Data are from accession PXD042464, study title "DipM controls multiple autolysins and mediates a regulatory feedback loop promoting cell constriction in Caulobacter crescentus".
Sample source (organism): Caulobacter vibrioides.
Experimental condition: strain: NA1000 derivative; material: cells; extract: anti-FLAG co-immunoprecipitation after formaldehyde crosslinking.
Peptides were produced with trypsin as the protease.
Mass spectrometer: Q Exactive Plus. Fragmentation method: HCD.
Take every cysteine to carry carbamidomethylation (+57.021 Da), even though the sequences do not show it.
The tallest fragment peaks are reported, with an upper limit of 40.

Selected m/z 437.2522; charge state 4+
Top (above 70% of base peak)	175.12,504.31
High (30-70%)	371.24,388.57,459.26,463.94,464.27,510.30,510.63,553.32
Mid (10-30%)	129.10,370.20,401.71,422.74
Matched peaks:
175.12 → y1
371.24 → y3
504.31 → y9++
388.57 → y10+++
463.94 → y12+++
370.20 → b6++
459.26 → b12+++
464.27 → y12+++ M+1
Sequence: AERPERPVRGVQPVR
Confidence: 90%
Elemental formula: C74H128N28O21; Monoisotopic mass: 1744.9809 Da; Error: -0.7 ppm; Intensity explained: 64%; Cleavages seen: 5 of 14; Protein's organism: Caulobacter vibrioides